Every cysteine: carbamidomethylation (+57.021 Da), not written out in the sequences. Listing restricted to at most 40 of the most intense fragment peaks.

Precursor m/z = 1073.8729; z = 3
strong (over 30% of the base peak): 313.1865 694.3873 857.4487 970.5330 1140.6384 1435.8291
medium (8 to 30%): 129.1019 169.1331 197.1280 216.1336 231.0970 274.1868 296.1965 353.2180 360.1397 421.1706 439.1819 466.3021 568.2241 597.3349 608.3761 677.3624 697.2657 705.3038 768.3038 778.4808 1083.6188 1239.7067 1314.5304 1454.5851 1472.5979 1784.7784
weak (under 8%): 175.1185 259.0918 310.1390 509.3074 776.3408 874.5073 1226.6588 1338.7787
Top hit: (-17.03)-QPTEEEASSKEDSAPSKPVVGIIYPPPEVR (0.99)
Mods: cyclisation to pyroglutamate on the N-terminus | Formula: C142H223N35O50 | Monoisotopic mass: 3218.5983 Da | Explained intensity: 93% | Bonds covered: 18 of 29 | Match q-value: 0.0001 | Protein match: Splicing factor 3A subunit 1 (SF3A1, Q15459) | Position in protein: 21-50 | Taxon: Homo sapiens | Residues the ladder does not order: Q1-T3, S8-D12, S13-A14, P15-K17, P26-E28
Annotation: 169.1331 is PV-CO internal | 175.1185 is y1 | 197.1280 is PV internal | 216.1336 is SK internal | 231.0970 is TE internal | 259.0918 is EE internal | 274.1868 is y2 | 296.1965 is PVV internal | 310.1390 is b3 | 313.1865 is PSK internal | 353.2180 is PVVG internal | 360.1397 is TEE internal | 421.1706 is b4-H2O | 439.1819 is b4 | 466.3021 is PVVGI internal | 509.3074 is PSKPV internal | 568.2241 is b5 | 597.3349 is y5 | 608.3761 is PSKPVV internal | 677.3624 is y6-NH3 | 694.3873 is y6 | 697.2657 is b6 | 768.3038 is b7 | 857.4487 is y7 | 874.5073 is y16²⁺ | 970.5330 is y8 | 1083.6188 is y9 | 1140.6384 is y10 | 1226.6588 is y23²⁺ | 1239.7067 is y11 | 1314.5304 is b12 | 1338.7787 is y12 | 1435.8291 is y13 | 1454.5851 is b14-H2O | 1472.5979 is b14 | 1784.7784 is b17

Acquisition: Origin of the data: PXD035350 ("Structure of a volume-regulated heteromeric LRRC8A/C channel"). Organisms in this study: Homo sapiens and Mus musculus. Proteolytic enzyme: trypsin. Mass spectrometer: Orbitrap Exploris 480.